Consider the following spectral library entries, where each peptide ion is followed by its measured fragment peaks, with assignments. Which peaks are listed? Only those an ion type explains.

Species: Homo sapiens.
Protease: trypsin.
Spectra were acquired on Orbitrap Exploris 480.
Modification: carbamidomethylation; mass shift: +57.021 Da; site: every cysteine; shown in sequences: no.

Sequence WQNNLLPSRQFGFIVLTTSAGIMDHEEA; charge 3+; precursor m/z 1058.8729
101.071 (I=21) imm. Q
102.055 (I=17) imm. E
110.072 (I=29) imm. H
120.081 (I=61) imm. F
159.092 (I=90) imm. W
185.092 (I=13) int. PS
213.161 (I=12) int. IV
298.118 (I=27) b2-NH3
315.145 (I=44) b2
342.178 (I=17) int. NNL
366.141 (I=15) y6 2+
485.198 (I=33) y4
543.230 (I=14) b4
600.225 (I=25) y5
628.324 (I=12) a5
639.288 (I=19) b5-NH3
656.317 (I=34) b5
731.264 (I=40) y6
741.412 (I=12) a6
752.376 (I=33) b6-NH3
769.402 (I=41) b6
786.399 (I=26) b13-NH3 2+
794.908 (I=65) b13 2+
795.410 (I=73) b13 2+ isotope
842.947 (I=19) b14-NH3 2+
843.441 (I=26) b14-NH3 2+ isotope
851.452 (I=60) b14 2+
851.951 (I=82) b14 2+ isotope
892.481 (I=19) b15-NH3 2+
900.991 (I=52) b15 2+
901.386 (I=49) y8
957.526 (I=30) b16 2+
972.412 (I=59) y9
999.538 (I=21) b17-NH3 2+
1050.061 (I=20) b18-NH3 2+
1093.565 (I=13) b19-NH3 2+
1160.492 (I=66) y11
1203.604 (I=50) y22 2+
1204.108 (I=100) y22 2+ isotope
1260.139 (I=18) y23 2+
1260.645 (I=46) y23 2+ isotope
1374.626 (I=77) y13
1430.746 (I=22) y26 2+
1431.247 (I=49) y26 2+ isotope
1473.702 (I=40) y14
1588.825 (I=14) b13
Confidence in the match: 0.99